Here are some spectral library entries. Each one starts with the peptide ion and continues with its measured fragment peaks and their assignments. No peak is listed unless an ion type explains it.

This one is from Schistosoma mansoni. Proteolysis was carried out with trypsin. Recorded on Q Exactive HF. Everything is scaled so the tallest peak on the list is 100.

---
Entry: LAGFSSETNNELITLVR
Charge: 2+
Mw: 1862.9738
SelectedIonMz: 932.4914
mz_array: [1172.661, 1475.764, 1388.737, 488.319, 601.403, 242.150, 1071.617, 957.570, 185.128, 175.118, 1301.703, 157.133, 843.524, 714.487, 387.271, 274.186, 276.135]
intensity_array: [100.0, 80.6, 64.3, 55.0, 33.7, 28.2, 23.8, 22.7, 20.1, 19.7, 17.8, 14.7, 14.0, 13.8, 6.0, 5.3, 4.6]
assignment: ["y10", "y13", "y12", "y4", "y5", "b3", "y9", "y8", "b2", "y1", "y11", "a2", "y7", "y6", "y3", "y2", "int(AGF)"]
Posterior probability: 99%

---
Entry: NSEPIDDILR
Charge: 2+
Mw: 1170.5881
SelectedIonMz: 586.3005
mz_array: [841.476, 631.339, 86.097, 516.313, 744.423, 401.286, 102.055, 202.082, 613.330, 970.516, 441.197, 952.510, 175.119, 185.055, 313.113, 331.124, 183.149, 174.087, 824.454, 84.045, 314.097, 823.464, 184.072, 554.281, 88.039, 211.144, 288.203, 614.312]
intensity_array: [100.0, 19.1, 14.5, 12.1, 11.3, 10.4, 9.8, 8.9, 8.8, 6.0, 5.2, 5.1, 5.0, 5.0, 4.6, 4.6, 4.5, 4.3, 3.1, 3.0, 2.8, 2.8, 2.6, 2.3, 2.0, 1.8, 1.8, 1.2]
assignment: ["y7", "y5", "L/I immonium", "y4", "y6", "y3", "E immonium", "b2", "y5-H2O", "y8", "int(PIDD)", "y8-H2O", "y1", "b2-NH3", "b3-H2O", "b3", "int(PI-CO)", "a2", "y7-NH3", "E-H2O immonium", "b3-NH3", "y7-H2O", "b2-H2O", "int(PIDDI)", "D immonium", "int(PI)", "y2", "y5-NH3"]
Posterior probability: 99%

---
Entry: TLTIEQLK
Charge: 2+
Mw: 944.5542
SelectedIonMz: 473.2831
mz_array: [187.144, 86.097, 731.429, 215.138, 517.297, 101.071, 84.081, 129.102, 499.287, 74.060, 260.196, 84.045, 147.112, 130.086, 258.108, 370.244, 630.382, 388.255, 102.055, 197.128, 240.098]
intensity_array: [100.0, 57.3, 56.9, 21.8, 18.1, 13.6, 13.1, 11.9, 9.5, 9.4, 8.6, 8.6, 7.8, 7.4, 6.6, 3.8, 3.8, 3.4, 2.9, 2.5, 2.3]
assignment: ["a2", "L/I immonium", "y6", "b2", "y4", "Q immonium", "K-NH3 immonium", "y1-H2O", "y4-H2O", "a1", "y2", "E-H2O immonium", "y1", "y1-NH3", "int(EQ)", "y3-H2O", "y5", "y3", "E immonium", "b2-H2O", "int(EQ-H2O)"]
Posterior probability: 99%